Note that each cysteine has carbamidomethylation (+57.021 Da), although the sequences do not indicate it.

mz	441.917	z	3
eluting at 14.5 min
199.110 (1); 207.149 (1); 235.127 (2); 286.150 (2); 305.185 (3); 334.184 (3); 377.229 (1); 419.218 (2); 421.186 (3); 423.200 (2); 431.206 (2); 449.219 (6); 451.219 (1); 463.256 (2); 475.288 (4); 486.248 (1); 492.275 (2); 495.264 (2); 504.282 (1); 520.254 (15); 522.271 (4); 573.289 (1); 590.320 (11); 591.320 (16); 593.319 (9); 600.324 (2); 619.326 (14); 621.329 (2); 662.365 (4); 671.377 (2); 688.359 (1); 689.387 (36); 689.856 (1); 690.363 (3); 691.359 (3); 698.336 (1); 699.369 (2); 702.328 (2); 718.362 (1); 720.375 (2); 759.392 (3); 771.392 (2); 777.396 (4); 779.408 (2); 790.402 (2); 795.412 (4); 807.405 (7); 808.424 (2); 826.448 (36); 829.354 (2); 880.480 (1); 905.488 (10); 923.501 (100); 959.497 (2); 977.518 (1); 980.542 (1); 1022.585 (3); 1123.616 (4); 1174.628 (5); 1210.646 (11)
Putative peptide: LSTVPHVDAVASK
Confidence: very strong, 99%
Molecular formula: C58H98N16O19; Calculated mass: 1322.7194 Da; Bonds covered: 9 of 12; Precursor neutral mass: 1322.729 Da; Order taken from the database: A9-V10, A11-K13
What each peak is: y3 (305.19), y5 (475.29), y6 (590.32), y7 (689.39), y8 (826.45), y9 (923.50), y10 (1022.59), y11 (1123.62), y12 (1210.65), y6-17 (573.29), y7-18 (671.38), y8-18 (808.42), y9-18 (905.49), internal HVDA (423.20), internal PHVD (449.22), internal PHVDA (520.25), internal PHVDAV (619.33)

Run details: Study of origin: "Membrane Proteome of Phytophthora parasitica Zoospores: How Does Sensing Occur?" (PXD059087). The sample derives from Phytophthora nicotianae. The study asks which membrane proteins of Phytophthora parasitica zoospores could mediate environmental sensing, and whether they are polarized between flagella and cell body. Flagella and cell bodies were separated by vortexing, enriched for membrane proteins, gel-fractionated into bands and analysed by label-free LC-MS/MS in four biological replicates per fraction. Sample conditions: material: zoospore flagella membrane fraction; time: zoospore stage; medium: V8 liquid medium, then 2% water agar for 7 days, zoospores released in water; extract: membrane-enriched (Mem-PER), SDS-PAGE gel band in-gel tryptic digest. The proteins underwent trypsin digestion. Mass spectrometer used: timsTOF Pro.